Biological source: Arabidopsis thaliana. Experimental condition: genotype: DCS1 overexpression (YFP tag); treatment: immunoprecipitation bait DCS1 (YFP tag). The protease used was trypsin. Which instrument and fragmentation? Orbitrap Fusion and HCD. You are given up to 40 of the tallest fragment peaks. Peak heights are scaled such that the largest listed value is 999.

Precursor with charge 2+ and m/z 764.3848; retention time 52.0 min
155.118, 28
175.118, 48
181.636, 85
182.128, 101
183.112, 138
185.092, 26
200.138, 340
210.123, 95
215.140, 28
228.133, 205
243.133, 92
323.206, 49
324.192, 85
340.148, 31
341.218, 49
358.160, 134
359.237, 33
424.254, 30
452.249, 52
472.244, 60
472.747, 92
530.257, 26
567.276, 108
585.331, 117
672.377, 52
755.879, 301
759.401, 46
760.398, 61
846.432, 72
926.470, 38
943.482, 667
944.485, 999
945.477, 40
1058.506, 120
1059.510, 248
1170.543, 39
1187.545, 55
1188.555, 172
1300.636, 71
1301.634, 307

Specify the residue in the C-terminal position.
That is arginine (R).

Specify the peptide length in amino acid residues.
The peptide has 14 residues.

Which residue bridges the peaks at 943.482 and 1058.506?
The peaks are 115.024 apart, matching aspartate (D) with residue mass 115.027.

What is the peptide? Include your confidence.
QVLEDPSSSPEAIR
Conf.: near certain

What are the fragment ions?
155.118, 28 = none
175.118, 48 = y1
181.636, 85 = none
182.128, 101 = none
183.112, 138 = none
185.092, 26 = int(PS)
200.138, 340 = a2
210.123, 95 = b2-H2O
215.140, 28 = int(LE-CO)
228.133, 205 = b2
243.133, 92 = int(LE)
323.206, 49 = b3-H2O
324.192, 85 = b3-NH3
340.148, 31 = int(LED-H2O)
341.218, 49 = b3
358.160, 134 = int(LED)
359.237, 33 = y3
424.254, 30 = none
452.249, 52 = b4-H2O
472.244, 60 = y9++
472.747, 92 = none
530.257, 26 = none
567.276, 108 = b5-H2O
585.331, 117 = y5
672.377, 52 = y6
755.879, 301 = prec-NH3++
759.401, 46 = y7
760.398, 61 = none
846.432, 72 = y8
926.470, 38 = y9-NH3
943.482, 667 = y9
944.485, 999 = none
945.477, 40 = none
1058.506, 120 = y10
1059.510, 248 = none
1170.543, 39 = y11-NH3
1187.545, 55 = y11
1188.555, 172 = none
1300.636, 71 = y12
1301.634, 307 = none